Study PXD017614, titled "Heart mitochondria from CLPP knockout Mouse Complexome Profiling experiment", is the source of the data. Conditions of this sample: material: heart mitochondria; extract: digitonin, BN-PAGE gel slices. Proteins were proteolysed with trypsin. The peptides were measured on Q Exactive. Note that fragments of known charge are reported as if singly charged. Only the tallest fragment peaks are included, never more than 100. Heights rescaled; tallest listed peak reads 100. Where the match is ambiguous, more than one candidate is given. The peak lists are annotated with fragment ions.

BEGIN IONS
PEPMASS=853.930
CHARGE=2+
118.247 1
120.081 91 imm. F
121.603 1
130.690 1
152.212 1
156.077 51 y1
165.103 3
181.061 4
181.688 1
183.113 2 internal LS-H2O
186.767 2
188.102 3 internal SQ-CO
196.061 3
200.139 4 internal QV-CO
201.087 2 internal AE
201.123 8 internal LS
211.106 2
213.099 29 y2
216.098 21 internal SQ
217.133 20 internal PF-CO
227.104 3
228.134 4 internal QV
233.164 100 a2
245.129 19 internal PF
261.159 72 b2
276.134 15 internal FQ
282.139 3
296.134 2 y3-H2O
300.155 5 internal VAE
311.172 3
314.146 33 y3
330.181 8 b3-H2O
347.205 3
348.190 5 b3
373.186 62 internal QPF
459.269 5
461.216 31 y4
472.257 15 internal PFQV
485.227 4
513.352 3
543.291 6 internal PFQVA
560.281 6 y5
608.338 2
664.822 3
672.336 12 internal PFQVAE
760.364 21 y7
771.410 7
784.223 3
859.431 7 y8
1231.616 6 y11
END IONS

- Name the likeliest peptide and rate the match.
  FLSQPFQVAEVFTGH [0.99]